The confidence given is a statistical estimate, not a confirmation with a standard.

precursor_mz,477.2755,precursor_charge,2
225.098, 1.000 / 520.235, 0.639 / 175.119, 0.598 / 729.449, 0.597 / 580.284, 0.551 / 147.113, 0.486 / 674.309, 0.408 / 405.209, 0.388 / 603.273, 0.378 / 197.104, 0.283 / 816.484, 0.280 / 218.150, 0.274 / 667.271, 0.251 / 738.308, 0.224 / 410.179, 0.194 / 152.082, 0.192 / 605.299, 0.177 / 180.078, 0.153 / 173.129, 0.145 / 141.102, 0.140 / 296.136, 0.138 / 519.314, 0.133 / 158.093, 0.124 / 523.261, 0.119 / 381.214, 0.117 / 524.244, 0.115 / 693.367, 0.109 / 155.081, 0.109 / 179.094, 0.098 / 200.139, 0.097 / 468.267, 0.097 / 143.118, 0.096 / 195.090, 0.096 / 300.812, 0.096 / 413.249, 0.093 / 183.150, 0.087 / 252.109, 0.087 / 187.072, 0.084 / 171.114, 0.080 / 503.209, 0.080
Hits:
1. HSPISTLAK | 0.99
Molecular formula: C42H72N12O13
Mass error: +2.4 ppm
Bonds covered: 5 of 8
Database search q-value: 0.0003
Protein: Cingulin-like 1 (Cgnl1, A0ABK0LKA5)
Matched peaks:
| m/z | ion |
|---|---|
| 147.113 | y1 +K |
| 218.150 | y2 +A |
| 519.314 | y5 +STL |
| 729.449 | y7 +PI |
| 816.484 | y8 +S |
| 225.098 | b2 +HS |
| 200.139 | y2-H2O |
| 605.299 | b6-H2O |
| 197.104 | a2 |
| 468.267 | precursor-H2O²⁺ |
Probably mixed in: ASHNIGIAM[Oxidation]DTER, 3+, precursor 477.56. Ions: y1 175.119, b3 296.136, y3 405.209, b4 410.179, y4 520.235, b5 523.261, b6 580.284, y5 667.271, b7 693.367, y6 738.308

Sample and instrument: The sample originates from Rattus norvegicus. Conditions of this sample: strain: Sprague-Dawley; material: liver; treatment: disulfiram; dose: 100 mg/kg body weight; medium: standard diet; time: 12 weeks. Protease for the digest: trypsin. Acquired on Q Exactive with HCD.